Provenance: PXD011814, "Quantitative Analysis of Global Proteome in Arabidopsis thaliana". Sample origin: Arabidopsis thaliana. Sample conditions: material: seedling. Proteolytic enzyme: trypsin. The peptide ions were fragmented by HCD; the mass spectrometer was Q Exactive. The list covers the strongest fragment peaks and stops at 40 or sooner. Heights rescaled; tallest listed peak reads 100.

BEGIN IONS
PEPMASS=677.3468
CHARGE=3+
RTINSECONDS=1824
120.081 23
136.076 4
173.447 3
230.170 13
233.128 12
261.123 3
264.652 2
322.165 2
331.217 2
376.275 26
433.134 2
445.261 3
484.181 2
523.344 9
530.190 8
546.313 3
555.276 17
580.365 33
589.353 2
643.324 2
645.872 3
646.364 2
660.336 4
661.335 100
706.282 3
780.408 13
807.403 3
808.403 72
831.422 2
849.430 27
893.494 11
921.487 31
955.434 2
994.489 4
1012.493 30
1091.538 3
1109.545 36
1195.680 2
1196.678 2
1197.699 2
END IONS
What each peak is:
Imm-F 120.081
Imm-Y 136.076
tag ion 230.170
internal-PY-28 233.128
internal-PY 261.123
b1 331.217
y1 376.275
internal-YN[Ammonia-loss]GD 433.134
b2 445.261
y2 523.344
internal-PYN[Ammonia-loss]GD 530.190
b3 546.313
y8^2 555.276
y3 580.365
b4-18 643.324
b4 661.335
a5 780.408
b5 808.403
y6-18 831.422
y6 849.430
a6 893.494
b6 921.487
y7-18 994.489
y7 1012.493
y8-18 1091.538
y8 1109.545
Possible identities:
1. [TMT6plex]-TNTDFLPYN[Ammonia-loss]GDGFK[TMT6plex] | 0.70
2. another sequence or form | 0.30
Observed mass: 2029.019 Da